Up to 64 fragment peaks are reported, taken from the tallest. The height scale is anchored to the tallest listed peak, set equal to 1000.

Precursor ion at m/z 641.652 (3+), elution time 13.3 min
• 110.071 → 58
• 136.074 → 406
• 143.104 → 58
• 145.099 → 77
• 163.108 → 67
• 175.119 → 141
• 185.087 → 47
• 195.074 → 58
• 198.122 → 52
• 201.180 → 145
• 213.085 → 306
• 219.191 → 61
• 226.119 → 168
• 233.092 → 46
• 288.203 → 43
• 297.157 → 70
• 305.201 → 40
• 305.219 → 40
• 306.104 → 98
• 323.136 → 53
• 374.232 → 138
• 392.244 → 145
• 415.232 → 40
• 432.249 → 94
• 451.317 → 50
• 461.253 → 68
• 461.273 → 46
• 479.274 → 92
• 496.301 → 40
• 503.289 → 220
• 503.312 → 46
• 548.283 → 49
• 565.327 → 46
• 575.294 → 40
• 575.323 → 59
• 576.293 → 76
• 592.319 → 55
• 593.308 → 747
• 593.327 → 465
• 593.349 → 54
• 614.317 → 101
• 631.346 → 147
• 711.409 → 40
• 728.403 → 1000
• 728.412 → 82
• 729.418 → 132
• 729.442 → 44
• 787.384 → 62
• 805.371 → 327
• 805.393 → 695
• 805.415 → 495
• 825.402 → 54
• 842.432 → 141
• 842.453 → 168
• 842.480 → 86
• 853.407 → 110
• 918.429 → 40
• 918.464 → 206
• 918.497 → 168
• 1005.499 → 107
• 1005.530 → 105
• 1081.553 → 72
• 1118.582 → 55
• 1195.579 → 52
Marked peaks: 175.119 [y1 +R], 288.203 [y2 +L], 432.249 [y4 +GS], 503.289 [y5 +A], 631.346 [y6 +Q], 728.403 [y7 +P], 842.453 [y8 +N], 1005.499 [y9 +Y], 1118.582 [y10 +I], 392.244 [b1 +[iTRAQ8plex]-S], 479.274 [b2 +S], 593.327 [b3 +N], 805.393 [b5 +PD], 918.497 [b6 +I], 1081.553 [b7 +Y], 1195.579 [b8 +N], 415.232 [y4-NH3], 614.317 [y6-NH3], 825.402 [y8-NH3], 461.273 [b2-H2O], 575.323 [b3-H2O], 576.293 [b3-NH3], 787.384 [b5-H2O], 565.327 [a3], 185.087 [PD-CO internal], 198.122 [PQ-CO internal], 213.085 [PD internal], 226.119 [PQ internal], 297.157 [PQA internal], 136.074 [immonium Y], 729.418 [y7 iso1]
Proposed peptides:
#1 [iTRAQ8plex]-SSNPDIYNPQAGSLR (99%)
Modified residues: an iTRAQ 8-plex tag on the N-terminus
Explained intensity: 59%
Residues whose order the peaks leave open: P4-D5, G12-S13

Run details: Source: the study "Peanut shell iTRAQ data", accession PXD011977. Source species: Arachis hypogaea. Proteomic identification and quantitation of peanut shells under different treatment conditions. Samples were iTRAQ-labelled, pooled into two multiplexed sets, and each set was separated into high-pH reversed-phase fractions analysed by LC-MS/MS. Experimental condition: run type: fraction series; material: shell; extract: high-pH reversed-phase peptide fraction; itraq channels: mixed treatment conditions. Protease for the digest: trypsin. Acquisition was done on TripleTOF 5600.